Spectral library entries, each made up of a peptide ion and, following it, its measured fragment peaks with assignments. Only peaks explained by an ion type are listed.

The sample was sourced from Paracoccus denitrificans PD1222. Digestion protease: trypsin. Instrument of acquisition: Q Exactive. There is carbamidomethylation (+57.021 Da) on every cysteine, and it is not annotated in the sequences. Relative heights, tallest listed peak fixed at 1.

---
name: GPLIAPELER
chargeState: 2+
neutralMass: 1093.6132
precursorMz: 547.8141
mass_to_charge: [84.045, 86.097, 102.055, 127.087, 155.082, 158.093, 175.119, 183.150, 211.143, 215.139, 225.123, 227.103, 240.171, 243.133, 268.166, 353.255, 381.251, 417.246, 626.313, 643.341, 697.356, 714.378, 827.463, 940.547]
rel_int: [0.09, 0.90, 0.12, 0.38, 1.00, 0.02, 0.25, 0.10, 0.06, 0.14, 0.07, 0.02, 0.24, 0.06, 0.61, 0.17, 0.04, 0.09, 0.05, 0.66, 0.04, 0.82, 0.42, 0.15]
ion: ["imm E-H2O", "imm L/I", "imm E", "a2", "b2", "y1-NH3", "y1", "internal PL-CO", "internal PL", "internal EL-CO", "internal EL-H2O", "internal PE", "a3", "internal EL", "b3", "a4", "b4", "y3", "y5-NH3", "y5", "y6-NH3", "y6", "y7", "y8"]
Estimated probability: 99%

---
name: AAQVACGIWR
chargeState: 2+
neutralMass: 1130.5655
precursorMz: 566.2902
mass_to_charge: [84.045, 86.097, 101.072, 112.087, 115.087, 143.082, 158.093, 175.119, 271.140, 299.172, 344.172, 361.198, 370.209, 531.304, 691.335, 762.372, 861.440, 972.469]
rel_int: [0.33, 0.82, 0.98, 0.04, 0.37, 0.48, 0.04, 0.43, 0.59, 0.08, 0.07, 0.19, 0.11, 0.30, 0.35, 1.00, 0.65, 0.11]
ion: ["imm Q-NH3", "imm L/I", "imm Q", "imm R-NH3", "a2", "b2", "y1-NH3", "y1", "b3", "internal AQV", "y2-NH3", "y2", "b4", "y4", "y5", "y6", "y7", "y8-NH3"]
Estimated probability: 99%

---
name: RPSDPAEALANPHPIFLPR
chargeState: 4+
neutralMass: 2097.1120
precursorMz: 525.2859
mass_to_charge: [157.134, 175.120, 185.092, 185.129, 186.088, 201.087, 207.126, 213.087, 235.120, 255.146, 272.172, 277.141, 312.660, 371.734, 377.180, 385.255, 412.698, 420.200, 438.211, 440.265, 456.221, 488.792, 532.322, 553.274, 581.332, 596.314, 624.311, 637.873, 673.386, 729.402, 737.913, 742.461, 753.351, 824.391, 879.519, 976.575]
rel_int: [0.13, 0.20, 0.06, 0.13, 0.12, 0.07, 0.13, 0.11, 0.34, 0.03, 0.07, 0.21, 0.04, 0.04, 0.08, 0.03, 0.08, 0.03, 0.04, 0.13, 0.90, 0.20, 0.08, 0.35, 0.25, 0.12, 0.46, 0.20, 0.10, 0.08, 0.08, 1.00, 0.33, 0.26, 0.07, 0.32]
ion: ["internal AL-CO", "y1", "internal PS", "internal AL", "internal AN", "internal AE", "internal PH-CO", "internal DP", "internal PH", "y2-NH3", "y2", "b5^2", "b6^2", "y6^2", "b7^2", "y3", "b8^2", "internal ANPH", "b4-H2O", "y7^2", "b4", "y8^2", "y4", "b5", "y10^2", "a6", "b6", "y11^2", "y12^2", "y13-NH3^2", "y13^2", "y6", "b7", "b8", "y7", "y8"]
Estimated probability: 99%

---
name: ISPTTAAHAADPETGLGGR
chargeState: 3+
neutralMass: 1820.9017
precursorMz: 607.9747
mass_to_charge: [173.129, 175.119, 201.124, 258.109, 289.162, 384.703, 393.709, 395.166, 442.231, 459.268, 522.257, 541.267, 560.318, 579.292, 590.792, 689.358, 712.347, 762.873, 786.411, 811.401, 854.914, 901.441, 972.476, 1043.510, 1180.576]
rel_int: [0.43, 0.12, 0.40, 0.41, 0.14, 0.09, 0.21, 0.08, 0.09, 0.25, 0.47, 0.10, 0.40, 0.11, 0.12, 0.11, 0.13, 0.17, 1.00, 0.33, 0.12, 0.18, 0.23, 0.24, 0.13]
ion: ["a2", "y1", "b2", "internal AAD", "y3", "y8-H2O^2", "y8^2", "internal HAAD", "internal PTTAA", "y5", "y11^2", "y17^3", "y6", "internal PTTAAH", "y12^2", "y7", "y15^2", "y16^2", "y8", "y17^2", "y18^2", "y9", "y10", "y11", "y12"]
Estimated probability: 99%